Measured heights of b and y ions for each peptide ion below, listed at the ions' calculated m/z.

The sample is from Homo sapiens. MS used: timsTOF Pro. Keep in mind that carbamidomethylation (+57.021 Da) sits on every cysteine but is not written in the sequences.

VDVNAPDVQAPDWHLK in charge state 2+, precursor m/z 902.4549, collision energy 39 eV
314.171 23 b3
397.256 78 y3
428.214 53 b4
499.251 100 b5
583.335 68 y4
596.304 32 b6
698.362 24 y5
711.331 41 b7
795.415 70 y6
810.399 35 b8
866.452 27 y7
938.458 46 b9
994.510 38 y8
1009.495 57 b10
1093.579 50 y9
1106.548 23 b11
1221.575 10 b12
1305.659 48 y11
1376.696 55 y12
1490.739 50 y13
1544.713 10 b14

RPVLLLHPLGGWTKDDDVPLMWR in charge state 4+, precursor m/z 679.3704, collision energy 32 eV
351.691 100 y5(2+)
361.198 57 y2
415.274 82 b7(2+)
463.800 17 b8(2+)
492.239 26 y3
520.342 58 b9(2+)
548.853 55 b10(2+)
577.364 37 b11(2+)
579.398 18 b5
605.323 38 y4
637.814 45 y10(2+)
670.404 27 b12(2+)
692.482 35 b6
702.376 39 y5
720.927 61 b13(2+)
801.444 26 y6
829.541 39 b7
838.398 46 y14(2+)
842.488 42 b15(2+)
900.002 66 b16(2+)
943.467 54 y16(2+)
1011.996 63 y17(2+)
1031.498 19 y8
1146.525 17 y9

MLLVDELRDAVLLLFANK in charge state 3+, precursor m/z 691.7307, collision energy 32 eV
245.132 94 b2
261.156 46 y2
332.193 19 y3
358.216 87 b3
457.284 10 b4
479.261 67 y4
572.311 58 b5
578.805 34 b10(2+)
592.345 50 y5
628.339 63 b11(2+)
684.881 52 b12(2+)
686.919 99 y12(2+)
705.429 57 y6
808.954 100 y14(2+)
818.513 39 y7
858.488 77 y15(2+)
915.030 63 y16(2+)
917.582 79 y8
971.572 62 y17(2+)
1255.672 41 b11
1368.755 25 b12
1481.840 10 b13
1594.924 9 b14

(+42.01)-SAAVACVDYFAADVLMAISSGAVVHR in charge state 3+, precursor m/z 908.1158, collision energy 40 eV
272.124 38 b3
312.178 12 y2
319.690 29 y6(2+)
371.193 100 b4
411.246 48 y3
442.230 38 b5
581.352 20 y5
638.373 7 y6
725.405 16 y7
727.893 38 y14(2+)
812.437 37 y8
872.464 13 y17(2+)
925.521 17 y9
953.996 28 y18(2+)
996.559 15 y10
1011.509 22 y19(2+)
1061.043 45 y20(2+)
1127.599 30 y11
1141.059 22 y21(2+)
1176.577 30 y22(2+)
1240.683 7 y12